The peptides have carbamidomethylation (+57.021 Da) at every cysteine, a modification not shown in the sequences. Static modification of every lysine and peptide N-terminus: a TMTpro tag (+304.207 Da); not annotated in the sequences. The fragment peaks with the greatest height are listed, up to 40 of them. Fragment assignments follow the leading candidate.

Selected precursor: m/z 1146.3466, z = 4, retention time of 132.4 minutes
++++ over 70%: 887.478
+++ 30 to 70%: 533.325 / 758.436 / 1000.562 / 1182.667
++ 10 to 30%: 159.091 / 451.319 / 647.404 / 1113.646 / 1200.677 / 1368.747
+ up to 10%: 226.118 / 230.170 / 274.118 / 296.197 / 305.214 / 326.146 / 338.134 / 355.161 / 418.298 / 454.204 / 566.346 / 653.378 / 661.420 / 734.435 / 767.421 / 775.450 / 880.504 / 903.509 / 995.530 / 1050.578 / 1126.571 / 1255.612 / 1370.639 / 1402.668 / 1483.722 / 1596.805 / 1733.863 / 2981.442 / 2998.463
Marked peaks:
| m/z | ion |
|---|---|
| 159.09 | imm. W |
| 226.12 | internal PQ |
| 274.12 | internal SW |
| 296.20 | internal VVP |
| 305.21 | whole tag |
| 326.15 | internal PNN |
| 355.16 | internal PQE |
| 418.30 | b1 |
| 451.32 | y1 |
| 454.20 | internal PNNQ |
| 533.33 | b2 |
| 566.35 | y2 |
| 653.38 | y3 |
| 758.44 | b4 |
| 767.42 | y4 |
| 880.50 | y5 |
| 887.48 | b5 |
| 995.53 | y6 |
| 1000.56 | b6 |
| 1113.65 | b7 |
| 1126.57 | y7 |
| 1182.67 | b8-H2O |
| 1200.68 | b8 |
| 1255.61 | y8 |
| 1368.75 | b9-H2O |
| 1370.64 | y9 |
| 1483.72 | y10 |
| 1596.81 | y11 |
| 1733.86 | y12 |
| 2981.44 | y24-NH3 |
| 2998.46 | y24 |
Candidate sequences:
1. LDPQELLSWVVPNNQGIAQEEALHLIDEMDLNSDK - confident
Chemical formula: C189[13C]14H323N47[15N]4O66S
Calculated mass: 4581.3558 Da
Precursor error: +0.3 ppm
Backbone bonds with an ion: 20 of 34
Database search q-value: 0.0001
Measured neutral mass: 4581.357 Da
Order not shown by the fragments: P3-Q4, W9-V11, P12-L23

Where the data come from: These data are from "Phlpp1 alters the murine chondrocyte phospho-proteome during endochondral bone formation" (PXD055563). Sampled organism(s): Mus musculus. Sample details: material: chondrocytes; extract: total protein (unenriched); fraction: 10. Cleavage enzyme: trypsin. Tandem mass spectra were obtained on Orbitrap Fusion Lumos.